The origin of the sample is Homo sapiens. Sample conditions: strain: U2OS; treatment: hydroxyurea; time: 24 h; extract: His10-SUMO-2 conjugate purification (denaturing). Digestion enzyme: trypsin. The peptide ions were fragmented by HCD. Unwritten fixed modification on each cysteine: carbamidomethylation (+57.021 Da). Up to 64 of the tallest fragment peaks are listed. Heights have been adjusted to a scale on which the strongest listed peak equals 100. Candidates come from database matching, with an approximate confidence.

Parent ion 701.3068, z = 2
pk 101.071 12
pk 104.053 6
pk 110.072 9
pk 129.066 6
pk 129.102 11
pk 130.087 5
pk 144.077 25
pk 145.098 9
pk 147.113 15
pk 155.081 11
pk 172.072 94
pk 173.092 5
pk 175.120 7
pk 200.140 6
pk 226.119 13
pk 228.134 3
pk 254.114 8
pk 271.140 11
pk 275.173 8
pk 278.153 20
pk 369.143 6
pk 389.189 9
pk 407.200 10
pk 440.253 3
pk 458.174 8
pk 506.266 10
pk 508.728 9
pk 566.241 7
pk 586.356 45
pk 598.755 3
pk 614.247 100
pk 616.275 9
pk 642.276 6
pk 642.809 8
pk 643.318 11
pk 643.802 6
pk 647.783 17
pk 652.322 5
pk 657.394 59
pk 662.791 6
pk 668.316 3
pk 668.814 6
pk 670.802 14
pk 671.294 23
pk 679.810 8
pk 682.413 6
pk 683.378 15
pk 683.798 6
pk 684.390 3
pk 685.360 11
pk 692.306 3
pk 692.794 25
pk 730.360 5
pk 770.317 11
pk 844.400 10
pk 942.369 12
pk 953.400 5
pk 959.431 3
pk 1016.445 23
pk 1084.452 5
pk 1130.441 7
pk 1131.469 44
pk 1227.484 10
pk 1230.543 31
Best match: (carb)-QVDGDNSHVEMK
Probability: 99%
Formula: C55H88N18O23S | Precursor mass error: +0.0 ppm | Share of listed intensity explained: 46% | Neutral mass: 1400.599 Da
Peaks accounted for:
101.071 Imm-Q
104.053 Imm-M
110.072 Imm-H
129.102 y1-18
130.087 y1-17
144.077 a1
147.113 y1
172.072 b1
254.114 b2-17
271.140 b2
278.153 y2
369.143 b3-17
389.189 y3-18
407.200 y3
506.266 y4
508.728 y9(2+)
566.241 y10(2+)
643.318 y5
692.306 p-18(2+)
692.794 p-17(2+)
730.360 y6
844.400 y7
959.431 y8
1016.445 y9
1131.469 y10
1230.543 y11